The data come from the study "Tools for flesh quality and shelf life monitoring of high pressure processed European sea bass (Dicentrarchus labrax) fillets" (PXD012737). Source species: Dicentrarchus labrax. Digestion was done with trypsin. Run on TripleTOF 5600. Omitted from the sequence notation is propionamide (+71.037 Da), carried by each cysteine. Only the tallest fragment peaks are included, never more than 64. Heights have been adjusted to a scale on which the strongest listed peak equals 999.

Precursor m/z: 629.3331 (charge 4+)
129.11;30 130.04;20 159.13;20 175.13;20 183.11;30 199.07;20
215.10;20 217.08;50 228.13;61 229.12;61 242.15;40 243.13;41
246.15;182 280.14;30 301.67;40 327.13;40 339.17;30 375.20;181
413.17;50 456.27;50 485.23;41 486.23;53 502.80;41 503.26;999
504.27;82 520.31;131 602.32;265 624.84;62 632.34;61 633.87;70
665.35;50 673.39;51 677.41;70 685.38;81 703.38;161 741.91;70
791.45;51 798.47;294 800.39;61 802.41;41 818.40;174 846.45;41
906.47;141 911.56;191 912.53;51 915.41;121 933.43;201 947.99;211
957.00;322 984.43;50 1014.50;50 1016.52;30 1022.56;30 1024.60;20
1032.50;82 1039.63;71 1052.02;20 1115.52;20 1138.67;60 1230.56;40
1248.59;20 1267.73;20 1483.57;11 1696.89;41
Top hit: KKLEADLIQVQSEVDDTVQEAR 0.99
Mods: none; Monoisotopic mass: 2513.2973 Da; Intensity explained: 79%; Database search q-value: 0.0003
Interpreted peaks: 246.15 is y2, 375.20 is y3, 503.26 is y4, 602.32 is y5, 301.67 is y5++, 703.38 is y6, 818.40 is y7, 933.43 is y8, 1032.50 is y9, 1248.59 is y11, 685.38 is b6, 798.47 is b7, 911.56 is b8, 1039.63 is b9, 520.31 is b9++, 1138.67 is b10, 633.87 is b11++, 741.91 is b13++, 791.45 is b14++, 1696.89 is b15, 906.47 is b16++, 957.00 is b17++, 486.23 is y4-NH3, 243.13 is y4-H2O++, 800.39 is y7-H2O, 915.41 is y8-H2O, 1014.50 is y9-H2O, 1230.56 is y11-H2O, 947.99 is b17-H2O++, 217.08 is int SE, 228.13 is int QV, 242.15 is int IQ